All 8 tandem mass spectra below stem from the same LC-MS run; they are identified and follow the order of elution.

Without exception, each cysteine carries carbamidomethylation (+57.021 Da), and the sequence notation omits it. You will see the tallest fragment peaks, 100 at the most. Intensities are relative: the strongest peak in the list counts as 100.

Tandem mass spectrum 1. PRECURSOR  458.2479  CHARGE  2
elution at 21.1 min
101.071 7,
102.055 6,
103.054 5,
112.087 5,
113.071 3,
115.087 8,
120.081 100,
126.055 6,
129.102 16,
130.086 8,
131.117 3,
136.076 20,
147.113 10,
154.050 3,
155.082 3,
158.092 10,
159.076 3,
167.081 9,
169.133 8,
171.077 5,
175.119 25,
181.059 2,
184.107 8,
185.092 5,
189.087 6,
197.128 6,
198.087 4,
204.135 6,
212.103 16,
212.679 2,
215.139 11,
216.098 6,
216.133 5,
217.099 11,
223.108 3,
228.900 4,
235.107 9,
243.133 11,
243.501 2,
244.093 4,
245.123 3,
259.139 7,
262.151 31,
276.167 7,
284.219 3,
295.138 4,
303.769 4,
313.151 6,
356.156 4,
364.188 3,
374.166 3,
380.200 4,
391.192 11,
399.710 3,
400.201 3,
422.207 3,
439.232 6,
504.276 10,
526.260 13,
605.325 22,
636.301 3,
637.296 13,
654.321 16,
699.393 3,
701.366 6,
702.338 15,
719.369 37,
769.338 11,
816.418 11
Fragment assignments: 175.119 (y1), 262.151 (y2), 391.192 (y3), 504.276 (y4), 605.325 (y5), 719.369 (y6), 816.418 (y7), 197.128 (b2), 158.092 (y1-17), 245.123 (y2-17), 374.166 (y3-17), 702.338 (y6-17), 399.710 (y7-18^2+), 400.201 (y7-17^2+), 169.133 (a2), 295.138 (internal PNT-18), 313.151 (internal PNT), 102.055 (immonium E), 112.087 (immonium R-17)
Candidates, best first:
1. VPNTLESR, secure, 99%
Modifications: none; Mass error: -1.0 ppm; Backbone bonds with an ion: 7 of 7; Precursor neutral mass: 914.481 Da

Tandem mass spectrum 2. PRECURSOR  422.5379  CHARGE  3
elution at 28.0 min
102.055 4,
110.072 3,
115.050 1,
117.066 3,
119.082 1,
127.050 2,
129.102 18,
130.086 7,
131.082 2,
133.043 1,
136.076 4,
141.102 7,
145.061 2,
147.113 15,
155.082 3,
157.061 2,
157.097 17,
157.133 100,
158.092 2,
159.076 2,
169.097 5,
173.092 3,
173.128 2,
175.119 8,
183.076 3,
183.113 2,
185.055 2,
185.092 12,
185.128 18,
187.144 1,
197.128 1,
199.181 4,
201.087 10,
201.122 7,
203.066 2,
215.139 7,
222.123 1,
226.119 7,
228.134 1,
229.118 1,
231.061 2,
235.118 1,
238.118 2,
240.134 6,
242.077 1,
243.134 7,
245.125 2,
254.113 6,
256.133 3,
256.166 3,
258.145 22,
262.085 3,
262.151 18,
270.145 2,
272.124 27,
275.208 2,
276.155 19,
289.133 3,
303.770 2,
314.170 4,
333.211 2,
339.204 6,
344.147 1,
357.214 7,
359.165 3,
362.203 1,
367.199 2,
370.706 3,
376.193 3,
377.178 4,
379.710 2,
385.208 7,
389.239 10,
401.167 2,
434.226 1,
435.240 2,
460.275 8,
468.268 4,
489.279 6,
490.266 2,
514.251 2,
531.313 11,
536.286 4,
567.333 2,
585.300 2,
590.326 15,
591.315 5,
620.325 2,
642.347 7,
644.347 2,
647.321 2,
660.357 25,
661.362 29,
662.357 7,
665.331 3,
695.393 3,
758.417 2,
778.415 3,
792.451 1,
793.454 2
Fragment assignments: 147.113 (y1), 275.208 (y2), 435.240 (y3), 536.286 (y4), 665.331 (y5), 778.415 (y6), 145.061 (b2), 129.102 (y1-18), 130.086 (y1-17), 647.321 (y5-18), 127.050 (b2-18), 242.077 (b3-18), 117.066 (a2), 102.055 (immonium E), 133.043 (immonium C(cam))
Candidates, best first:
1. GSDDILETCKK, probable, 90%
Modifications: only the fixed ones; Mass error: -4.0 ppm; Backbone bonds with an ion: 7 of 10; Precursor neutral mass: 1264.592 Da

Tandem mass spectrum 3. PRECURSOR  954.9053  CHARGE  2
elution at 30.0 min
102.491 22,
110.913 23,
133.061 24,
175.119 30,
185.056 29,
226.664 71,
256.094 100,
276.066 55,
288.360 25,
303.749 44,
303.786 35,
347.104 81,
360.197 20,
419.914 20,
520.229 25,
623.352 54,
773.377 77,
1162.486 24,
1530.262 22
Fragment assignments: 175.119 (y1), 360.197 (y4), 520.229 (y5), 773.377 (y8), 276.066 (b2), 347.104 (b3)
Candidates, best first:
1. DCAIEGTQCTPGVCGAGR, probable, 90%
Modifications: only the fixed ones; Mass error: +1.9 ppm; Backbone bonds with an ion: 6 of 17; Precursor neutral mass: 1907.796 Da

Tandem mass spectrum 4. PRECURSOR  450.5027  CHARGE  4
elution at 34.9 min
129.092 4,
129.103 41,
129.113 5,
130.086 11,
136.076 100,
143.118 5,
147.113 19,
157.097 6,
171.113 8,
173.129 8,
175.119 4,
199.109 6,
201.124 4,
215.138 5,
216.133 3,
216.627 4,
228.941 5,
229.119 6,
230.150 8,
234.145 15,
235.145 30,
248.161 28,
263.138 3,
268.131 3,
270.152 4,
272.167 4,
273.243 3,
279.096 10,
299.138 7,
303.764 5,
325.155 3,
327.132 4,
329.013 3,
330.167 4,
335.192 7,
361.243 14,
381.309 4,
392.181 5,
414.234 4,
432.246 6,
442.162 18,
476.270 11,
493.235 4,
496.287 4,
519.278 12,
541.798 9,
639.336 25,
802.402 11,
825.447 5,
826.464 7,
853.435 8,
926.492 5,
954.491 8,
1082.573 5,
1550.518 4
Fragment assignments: 147.113 (y1), 234.145 (y2), 335.192 (y3), 432.246 (y4), 216.627 (y4^2+), 519.278 (y5), 230.150 (b2), 541.798 (b9^2+), 129.103 (y1-18), 130.086 (y1-17), 216.133 (y2-18), 414.234 (y4-18), 926.492 (y9-17), 129.113 (immonium R)
Candidates, best first:
1. KTVEELRPEVVSPTSK, probable, 90%
Modifications: none; Mass error: -1.1 ppm; Backbone bonds with an ion: 7 of 15; Precursor neutral mass: 1797.982 Da
Further peaks fit a co-eluting peptide: VYYDLTK (2+), giving 248.161 (y2), 263.138 (b2), 361.243 (y3), 476.270 (y4), 639.336 (y5), 802.402 (y6)

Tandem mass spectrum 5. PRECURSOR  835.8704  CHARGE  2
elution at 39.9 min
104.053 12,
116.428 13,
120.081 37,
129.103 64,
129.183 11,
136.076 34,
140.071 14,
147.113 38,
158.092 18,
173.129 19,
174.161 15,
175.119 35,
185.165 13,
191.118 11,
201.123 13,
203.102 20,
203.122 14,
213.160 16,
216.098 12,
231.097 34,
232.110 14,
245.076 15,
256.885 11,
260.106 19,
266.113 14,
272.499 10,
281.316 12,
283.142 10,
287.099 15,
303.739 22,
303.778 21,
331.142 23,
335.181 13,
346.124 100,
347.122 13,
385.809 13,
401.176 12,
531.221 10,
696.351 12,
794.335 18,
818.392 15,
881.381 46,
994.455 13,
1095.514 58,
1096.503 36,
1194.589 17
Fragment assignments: 175.119 (y1), 794.335 (y7), 881.381 (y8), 994.455 (y9), 1095.514 (y10), 1194.589 (y11), 231.097 (b2), 346.124 (b3), 158.092 (y1-17), 203.102 (a2), 104.053 (immonium M)
Candidates, best first:
1. TEDMVTLSCTATGER, secure, 99%
Modifications: only the fixed ones; Mass error: -1.5 ppm; Backbone bonds with an ion: 8 of 14; Precursor neutral mass: 1669.726 Da

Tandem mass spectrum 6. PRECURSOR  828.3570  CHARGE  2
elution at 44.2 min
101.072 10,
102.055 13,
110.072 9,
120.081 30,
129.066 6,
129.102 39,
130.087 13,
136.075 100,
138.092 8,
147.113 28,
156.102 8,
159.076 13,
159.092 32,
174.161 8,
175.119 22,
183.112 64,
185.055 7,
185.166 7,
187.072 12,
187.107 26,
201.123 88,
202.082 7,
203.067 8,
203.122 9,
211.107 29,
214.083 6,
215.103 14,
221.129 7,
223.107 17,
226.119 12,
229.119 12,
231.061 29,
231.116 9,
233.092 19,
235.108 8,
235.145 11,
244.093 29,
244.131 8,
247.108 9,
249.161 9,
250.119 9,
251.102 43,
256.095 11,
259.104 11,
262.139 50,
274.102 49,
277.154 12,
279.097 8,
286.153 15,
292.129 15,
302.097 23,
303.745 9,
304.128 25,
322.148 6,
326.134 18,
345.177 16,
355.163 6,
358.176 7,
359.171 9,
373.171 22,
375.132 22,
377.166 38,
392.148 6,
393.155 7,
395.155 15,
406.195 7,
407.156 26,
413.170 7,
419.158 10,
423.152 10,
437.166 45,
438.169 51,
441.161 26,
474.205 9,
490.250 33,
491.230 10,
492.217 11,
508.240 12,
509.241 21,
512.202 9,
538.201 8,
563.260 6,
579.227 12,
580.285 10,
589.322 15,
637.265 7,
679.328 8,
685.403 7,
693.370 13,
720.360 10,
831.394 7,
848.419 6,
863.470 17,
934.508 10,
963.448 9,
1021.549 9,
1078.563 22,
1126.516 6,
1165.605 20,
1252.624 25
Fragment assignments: 147.113 (y1), 262.139 (y2), 377.166 (y3), 490.250 (y4), 589.322 (y5), 720.360 (y6), 848.419 (y7), 963.448 (y8), 1126.516 (y9), 229.119 (b2), 129.102 (y1-18), 130.087 (y1-17), 244.131 (y2-18), 831.394 (y7-17), 211.107 (b2-18), 326.134 (b3-18), 441.161 (b4-18), 512.202 (b5-18), 102.055 (a1), 201.123 (a2), 302.097 (internal DDA), 375.132 (internal DQM), 407.156 (internal YDQ), 474.205 (internal DQMV), 538.201 (internal YDQM), 101.072 (immonium Q), 136.075 (immonium Y)
Candidates, best first:
1. EVDDAYDQMVIDDK, secure, 99%
Modifications: none; Mass error: -2.3 ppm; Backbone bonds with an ion: 10 of 13; Precursor neutral mass: 1654.699 Da

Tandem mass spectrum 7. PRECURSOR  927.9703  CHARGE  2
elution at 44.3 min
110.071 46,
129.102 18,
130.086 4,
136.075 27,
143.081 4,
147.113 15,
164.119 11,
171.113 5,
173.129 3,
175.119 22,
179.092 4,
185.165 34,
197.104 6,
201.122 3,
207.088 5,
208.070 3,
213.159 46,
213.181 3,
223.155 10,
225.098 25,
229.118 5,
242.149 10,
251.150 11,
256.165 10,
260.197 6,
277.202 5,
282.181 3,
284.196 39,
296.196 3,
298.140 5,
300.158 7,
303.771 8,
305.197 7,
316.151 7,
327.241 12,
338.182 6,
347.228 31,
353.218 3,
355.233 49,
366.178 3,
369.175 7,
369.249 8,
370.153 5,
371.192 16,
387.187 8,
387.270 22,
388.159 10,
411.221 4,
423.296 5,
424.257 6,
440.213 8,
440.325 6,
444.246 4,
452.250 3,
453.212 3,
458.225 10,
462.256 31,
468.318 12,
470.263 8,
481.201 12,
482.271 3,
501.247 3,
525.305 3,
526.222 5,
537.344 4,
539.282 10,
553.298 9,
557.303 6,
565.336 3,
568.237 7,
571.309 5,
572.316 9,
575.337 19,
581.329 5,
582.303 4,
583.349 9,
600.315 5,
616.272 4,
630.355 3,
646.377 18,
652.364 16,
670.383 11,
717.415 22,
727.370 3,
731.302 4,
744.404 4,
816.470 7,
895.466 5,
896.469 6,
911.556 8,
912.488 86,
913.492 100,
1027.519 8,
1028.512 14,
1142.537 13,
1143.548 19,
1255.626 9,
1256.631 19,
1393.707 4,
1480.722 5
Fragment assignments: 175.119 (y1), 387.270 (y3), 630.355 (y5), 744.404 (y6), 912.488 (y8), 1027.519 (y9), 1142.537 (y10), 1255.626 (y11), 213.159 (b2), 600.315 (b5), 727.370 (y6-17), 895.466 (y8-17), 582.303 (b5-18), 185.165 (a2), 572.316 (a5), 338.182 (internal SHL), 366.178 (internal HLD), 370.153 (internal YSH-18), 388.159 (internal YSH), 453.212 (internal SHLD), 481.201 (internal HLDD), 501.247 (internal LYSH), 526.222 (internal PANQD), 110.071 (immonium H), 136.075 (immonium Y), 913.492 (y8 M+1)
Candidates, best first:
1. VLYSHLDDPANQDIVR, secure, 99%
Modifications: none; Mass error: -0.6 ppm; Backbone bonds with an ion: 9 of 15; Precursor neutral mass: 1853.926 Da

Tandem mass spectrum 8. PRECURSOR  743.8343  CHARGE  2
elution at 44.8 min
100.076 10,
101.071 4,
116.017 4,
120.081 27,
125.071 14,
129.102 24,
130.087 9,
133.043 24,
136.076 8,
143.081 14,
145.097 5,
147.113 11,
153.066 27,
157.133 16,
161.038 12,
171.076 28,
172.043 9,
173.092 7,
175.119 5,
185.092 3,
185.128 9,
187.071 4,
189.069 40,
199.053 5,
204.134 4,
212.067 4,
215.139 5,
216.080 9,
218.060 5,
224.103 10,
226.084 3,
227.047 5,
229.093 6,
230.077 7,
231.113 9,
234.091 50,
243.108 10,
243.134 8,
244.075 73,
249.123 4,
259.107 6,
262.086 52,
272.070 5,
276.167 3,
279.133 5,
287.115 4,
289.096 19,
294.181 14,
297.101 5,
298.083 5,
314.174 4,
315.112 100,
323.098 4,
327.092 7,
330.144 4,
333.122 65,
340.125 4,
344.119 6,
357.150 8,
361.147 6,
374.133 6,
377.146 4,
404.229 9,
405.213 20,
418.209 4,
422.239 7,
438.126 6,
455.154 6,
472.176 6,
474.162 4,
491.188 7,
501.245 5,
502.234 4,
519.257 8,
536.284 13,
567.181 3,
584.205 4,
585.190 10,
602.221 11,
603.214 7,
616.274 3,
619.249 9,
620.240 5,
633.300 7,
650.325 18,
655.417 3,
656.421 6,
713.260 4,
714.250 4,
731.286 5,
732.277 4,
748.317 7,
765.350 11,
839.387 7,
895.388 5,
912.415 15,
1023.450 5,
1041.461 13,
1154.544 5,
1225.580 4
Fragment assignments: 147.113 (y1), 294.181 (y2), 422.239 (y3), 536.284 (y4), 650.325 (y5), 765.350 (y6), 912.415 (y7), 1041.461 (y8), 1154.544 (y9), 1225.580 (y10), 262.086 (b2), 333.122 (b3), 129.102 (y1-18), 130.087 (y1-17), 404.229 (y3-18), 405.213 (y3-17), 519.257 (y4-17), 633.300 (y5-17), 895.388 (y7-17), 1023.450 (y8-18), 244.075 (b2-18), 315.112 (b3-18), 133.043 (a1), 234.091 (a2), 145.097 (internal TA-28), 157.133 (internal AI-28), 173.092 (internal TA), 185.128 (internal AI), 215.139 (internal IE-28), 229.093 (internal NN), 230.077 (internal DN), 243.108 (internal NQ), 243.134 (internal IE), 344.119 (internal DNN), 357.150 (internal NNQ), 377.146 (internal FDN), 472.176 (internal DNNQ), 491.188 (internal FDNN), 101.071 (immonium Q), 120.081 (immonium F)
Candidates, best first:
1. CTAIEFDNNQFK, secure, 99%
Modifications: only the fixed ones; Mass error: -1.2 ppm; Backbone bonds with an ion: 10 of 11; Precursor neutral mass: 1485.654 Da

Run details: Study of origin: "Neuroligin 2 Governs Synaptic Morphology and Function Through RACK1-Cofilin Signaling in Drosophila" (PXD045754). The biological source of the sample is Drosophila melanogaster. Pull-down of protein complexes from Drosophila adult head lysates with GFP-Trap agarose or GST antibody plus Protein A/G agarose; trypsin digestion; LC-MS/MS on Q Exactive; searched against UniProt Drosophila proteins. Proteins were subjected to digestion with trypsin. Acquisition details: instrument Q Exactive, fragmentation HCD.